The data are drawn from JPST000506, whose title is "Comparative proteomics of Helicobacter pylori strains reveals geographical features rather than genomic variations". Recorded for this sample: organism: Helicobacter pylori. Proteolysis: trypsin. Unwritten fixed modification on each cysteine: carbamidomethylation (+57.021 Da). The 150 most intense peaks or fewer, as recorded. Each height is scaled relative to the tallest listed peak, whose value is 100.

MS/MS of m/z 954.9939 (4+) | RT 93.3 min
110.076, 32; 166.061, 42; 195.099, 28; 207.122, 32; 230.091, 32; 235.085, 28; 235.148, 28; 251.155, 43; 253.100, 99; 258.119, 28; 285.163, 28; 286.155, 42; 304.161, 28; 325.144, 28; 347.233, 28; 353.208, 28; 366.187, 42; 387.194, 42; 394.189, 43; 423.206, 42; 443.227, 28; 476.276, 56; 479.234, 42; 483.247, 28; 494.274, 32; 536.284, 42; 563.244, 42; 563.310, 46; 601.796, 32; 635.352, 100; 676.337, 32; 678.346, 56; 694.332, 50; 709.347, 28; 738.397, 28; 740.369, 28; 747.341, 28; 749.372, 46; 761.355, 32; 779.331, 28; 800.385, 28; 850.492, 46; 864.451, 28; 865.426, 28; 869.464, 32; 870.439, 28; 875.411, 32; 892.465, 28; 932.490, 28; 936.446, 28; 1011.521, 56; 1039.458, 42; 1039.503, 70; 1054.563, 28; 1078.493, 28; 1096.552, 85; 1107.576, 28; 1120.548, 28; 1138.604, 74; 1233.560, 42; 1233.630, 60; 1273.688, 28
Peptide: IHDLGVQEFVIINDLALGHDASIIHSFLADSESLK (probable, 90%)
Modified residues: none
Chemical formula: C172H270N44O54
Monoisotopic mass: 3815.9734 Da
Error: -7.0 ppm
Bonds covered: 13 of 34
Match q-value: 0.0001
Protein: Multifunctional fusion protein (rpoB, A0A387LAZ2)
Residues: 325-359
Taxon: Helicobacter pylori
Measured neutral mass: 3815.946 Da
Stretches of unproven order: I1-H2, D3-G5, Q7-E8, I11-I24, S26-L28, S33-K35
Peak annotations:
347.233: y3 +SLK
476.276: y4 +E
563.310: y5 +S
678.346: y6 +D
749.372: y7 +A
1096.552: y10 +SFL
1233.630: y11 +H
251.155: b2 +IH
536.284: b5 +DLG
635.352: b6 +V
892.465: b8 +QE
1039.503: b9 +F
1138.604: b10 +V
366.187: y7-H2O++
1011.521: y19-H2O++
875.411: b8-NH3
387.194: internal DASI
423.206: internal HDLG